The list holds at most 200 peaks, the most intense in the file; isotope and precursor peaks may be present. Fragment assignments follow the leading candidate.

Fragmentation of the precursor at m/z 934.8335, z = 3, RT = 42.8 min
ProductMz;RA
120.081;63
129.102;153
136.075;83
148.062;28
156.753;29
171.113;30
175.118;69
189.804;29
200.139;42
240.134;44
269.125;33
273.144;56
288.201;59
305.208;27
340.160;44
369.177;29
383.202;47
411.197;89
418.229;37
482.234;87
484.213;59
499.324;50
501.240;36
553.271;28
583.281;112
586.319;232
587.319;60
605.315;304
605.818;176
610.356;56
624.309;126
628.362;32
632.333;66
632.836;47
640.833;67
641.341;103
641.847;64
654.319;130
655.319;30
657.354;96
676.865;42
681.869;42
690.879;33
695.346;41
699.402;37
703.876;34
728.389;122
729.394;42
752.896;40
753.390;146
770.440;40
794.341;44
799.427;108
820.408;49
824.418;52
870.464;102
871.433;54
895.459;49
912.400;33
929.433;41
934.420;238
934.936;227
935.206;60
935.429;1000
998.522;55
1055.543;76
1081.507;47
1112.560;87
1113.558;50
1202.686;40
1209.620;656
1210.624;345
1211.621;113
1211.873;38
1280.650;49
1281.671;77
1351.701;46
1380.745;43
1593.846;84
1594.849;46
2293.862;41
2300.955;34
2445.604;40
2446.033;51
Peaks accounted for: 699.40 [y7], 770.44 [y8], 998.52 [y12], 1055.54 [y13], 1112.56 [y14], 1209.62 [y15], 605.32 [y15++], 1280.65 [y16], 640.83 [y16++], 1351.70 [y17], 628.36 [b6], 1281.67 [b15], 641.34 [b15++], 1380.75 [b16], 690.88 [b16++], 1593.85 [b19], 129.10 [y1-H2O], 240.13 [b2-H2O], 610.36 [b6-H2O], 632.33 [b15-H2O++], 681.87 [b16-H2O++], 752.90 [b18-H2O++], 753.39 [b18-NH3++], 171.11 [internal AV], 269.13 [internal PGGG], 605.82 [y15++ iso1], 632.84 [b15-H2O++ iso1], 641.85 [b15++ iso1], 1113.56 [y14 iso1], 1210.62 [y15 iso1], 1211.62 [y15 iso2], 1594.85 [b19 iso1]
Peptide: EKLASVPSGGGGAVAVAAAPGGGGGGAAPAAE[Methyl]VK (30%)
Measured neutral mass: 2801.479 Da

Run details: Sample conditions: organism: Glycine max; material: soybean protein isolate; extract: alkaline extraction, acid precipitation, soluble at pH 7.2, ultrafiltration 3 kDa. For digestion, trypsin was used. The instrument in this experiment was Orbitrap Exploris 480; ions were fragmented by HCD.